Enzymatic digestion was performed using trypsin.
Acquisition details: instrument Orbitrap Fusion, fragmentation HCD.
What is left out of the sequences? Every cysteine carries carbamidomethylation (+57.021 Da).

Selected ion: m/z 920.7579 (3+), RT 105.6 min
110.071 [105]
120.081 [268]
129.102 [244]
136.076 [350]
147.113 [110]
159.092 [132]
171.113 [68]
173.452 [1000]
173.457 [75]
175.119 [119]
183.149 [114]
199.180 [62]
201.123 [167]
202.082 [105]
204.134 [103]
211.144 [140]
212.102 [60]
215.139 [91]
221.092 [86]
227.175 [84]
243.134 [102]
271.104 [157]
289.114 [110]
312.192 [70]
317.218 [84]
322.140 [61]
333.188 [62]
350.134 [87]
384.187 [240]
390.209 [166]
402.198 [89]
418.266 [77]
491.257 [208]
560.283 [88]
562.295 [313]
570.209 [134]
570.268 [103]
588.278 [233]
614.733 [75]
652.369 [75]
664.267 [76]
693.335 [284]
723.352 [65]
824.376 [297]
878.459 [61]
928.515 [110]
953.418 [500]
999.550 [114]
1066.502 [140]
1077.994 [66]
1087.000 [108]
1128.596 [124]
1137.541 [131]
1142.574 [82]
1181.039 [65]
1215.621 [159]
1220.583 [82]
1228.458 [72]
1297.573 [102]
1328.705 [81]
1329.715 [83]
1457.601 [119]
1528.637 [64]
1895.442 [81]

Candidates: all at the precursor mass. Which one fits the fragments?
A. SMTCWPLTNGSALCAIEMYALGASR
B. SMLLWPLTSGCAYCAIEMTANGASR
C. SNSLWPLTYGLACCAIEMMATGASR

C, peptide SNSLWPLTYGLACCAIEMMATGASR. Matched b and y ions per candidate: 3 for A, 3 for B and 18 for C.

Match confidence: firm
Ions assigned: 175.119: y1 | 333.188: y3 | 390.209: y4 | 491.257: y5 | 562.295: y6 | 693.335: y7 | 824.376: y8 | 953.418: y9 | 1066.502: y10 | 1137.541: y11 | 1297.573: y12 | 1457.601: y13 | 1528.637: y14 | 1087.000: y20^2+ | 202.082: b2 | 289.114: b3 | 402.198: b4 | 588.278: b5 | 1077.994: y20-H2O^2+ | 271.104: b3-H2O | 384.187: b4-H2O | 570.268: b5-H2O | 560.283: a5 | 171.113: GL internal | 183.149: PL-CO internal | 201.123: SL internal | 211.144: PL internal | 215.139: LT internal | 221.092: YG internal | 243.134: IE internal | 312.192: PLT internal | 322.140: TYG internal | 136.076: immonium Y | 159.092: immonium W